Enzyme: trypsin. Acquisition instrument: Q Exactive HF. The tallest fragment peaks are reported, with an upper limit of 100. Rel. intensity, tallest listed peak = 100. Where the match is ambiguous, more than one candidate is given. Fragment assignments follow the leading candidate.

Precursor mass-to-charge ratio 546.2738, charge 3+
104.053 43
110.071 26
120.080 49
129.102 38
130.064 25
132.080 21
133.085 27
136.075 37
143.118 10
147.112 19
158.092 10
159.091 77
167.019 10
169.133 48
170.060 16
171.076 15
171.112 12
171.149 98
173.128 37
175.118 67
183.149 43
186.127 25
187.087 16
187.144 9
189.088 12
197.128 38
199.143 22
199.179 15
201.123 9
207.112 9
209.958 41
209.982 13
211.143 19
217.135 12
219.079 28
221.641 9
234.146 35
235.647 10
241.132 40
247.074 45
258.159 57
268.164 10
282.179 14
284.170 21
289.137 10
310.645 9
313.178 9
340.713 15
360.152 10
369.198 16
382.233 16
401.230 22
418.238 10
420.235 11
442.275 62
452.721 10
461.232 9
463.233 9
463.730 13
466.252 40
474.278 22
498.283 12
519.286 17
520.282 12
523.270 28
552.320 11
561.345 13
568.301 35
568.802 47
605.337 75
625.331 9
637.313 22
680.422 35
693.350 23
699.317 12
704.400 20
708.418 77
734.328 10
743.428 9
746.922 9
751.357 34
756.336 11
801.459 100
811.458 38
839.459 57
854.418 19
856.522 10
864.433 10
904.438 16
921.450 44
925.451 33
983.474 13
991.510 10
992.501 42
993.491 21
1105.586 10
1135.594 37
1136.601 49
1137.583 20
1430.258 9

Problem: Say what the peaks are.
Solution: 104.053 -> imm(M); 110.071 -> imm(H); 158.092 -> y1-NH3; 159.091 -> imm(W); 175.118 -> y1; 258.159 -> a2; 310.645 -> y6-NH3^2+; 369.198 -> y3; 452.721 -> y9-NH3^2+; 461.232 -> y9^2+; 466.252 -> y4; 523.270 -> y5; 637.313 -> y6; 734.328 -> y7-NH3; 751.357 -> y7; 864.433 -> y8; 904.438 -> y9-NH3; 921.450 -> y9; 983.474 -> b9-NH3; 992.501 -> y10; 1105.586 -> y11

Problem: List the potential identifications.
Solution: WVDMLAGLNNGPGHR, very high